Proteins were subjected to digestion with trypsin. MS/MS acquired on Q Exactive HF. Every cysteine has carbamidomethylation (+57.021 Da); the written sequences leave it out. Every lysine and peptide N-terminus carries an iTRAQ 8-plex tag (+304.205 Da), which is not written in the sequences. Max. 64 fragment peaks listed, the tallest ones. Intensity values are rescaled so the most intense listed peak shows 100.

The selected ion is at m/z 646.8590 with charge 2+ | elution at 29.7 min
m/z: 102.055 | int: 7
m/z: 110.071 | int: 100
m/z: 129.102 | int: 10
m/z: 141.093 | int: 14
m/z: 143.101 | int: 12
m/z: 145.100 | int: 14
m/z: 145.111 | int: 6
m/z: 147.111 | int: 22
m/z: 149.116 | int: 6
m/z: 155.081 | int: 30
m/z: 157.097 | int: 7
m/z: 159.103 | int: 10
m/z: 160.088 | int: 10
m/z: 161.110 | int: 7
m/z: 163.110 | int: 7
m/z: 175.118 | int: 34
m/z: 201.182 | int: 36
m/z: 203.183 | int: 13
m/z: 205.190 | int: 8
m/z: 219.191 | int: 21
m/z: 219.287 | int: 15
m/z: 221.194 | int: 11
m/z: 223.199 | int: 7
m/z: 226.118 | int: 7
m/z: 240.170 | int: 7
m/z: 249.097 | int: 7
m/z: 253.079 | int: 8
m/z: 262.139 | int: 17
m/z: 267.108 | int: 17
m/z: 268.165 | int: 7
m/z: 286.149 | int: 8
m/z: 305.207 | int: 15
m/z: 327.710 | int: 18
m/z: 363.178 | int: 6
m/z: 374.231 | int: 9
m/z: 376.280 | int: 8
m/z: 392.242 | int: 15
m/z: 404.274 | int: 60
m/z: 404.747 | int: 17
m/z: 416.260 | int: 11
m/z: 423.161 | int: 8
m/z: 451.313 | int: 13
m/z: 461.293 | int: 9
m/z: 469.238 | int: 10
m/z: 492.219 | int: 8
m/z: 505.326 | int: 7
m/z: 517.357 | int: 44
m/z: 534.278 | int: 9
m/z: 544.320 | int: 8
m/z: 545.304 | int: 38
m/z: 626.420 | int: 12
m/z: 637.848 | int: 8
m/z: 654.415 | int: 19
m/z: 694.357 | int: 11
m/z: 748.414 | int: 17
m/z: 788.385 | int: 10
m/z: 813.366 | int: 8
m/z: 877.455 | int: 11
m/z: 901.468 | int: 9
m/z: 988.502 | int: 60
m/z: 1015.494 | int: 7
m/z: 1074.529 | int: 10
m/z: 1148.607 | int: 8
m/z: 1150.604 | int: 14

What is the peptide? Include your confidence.
SIQDELQR
P(correct): 0.95

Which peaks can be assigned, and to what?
{"immonium E": 102.055, "y1+": 175.118, "y2-NH3+": 286.149, "b1+": 392.242, "y3+": 416.260, "b2+": 505.326, "y4+": 545.304, "p-H2O++": 637.848, "b4+": 748.414, "y6+": 788.385, "b5+": 877.455, "y7+": 901.468}

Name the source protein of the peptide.
Niemann-pick C1 (C7M84_020508, A0A3R7MH51), residues 540 to 547.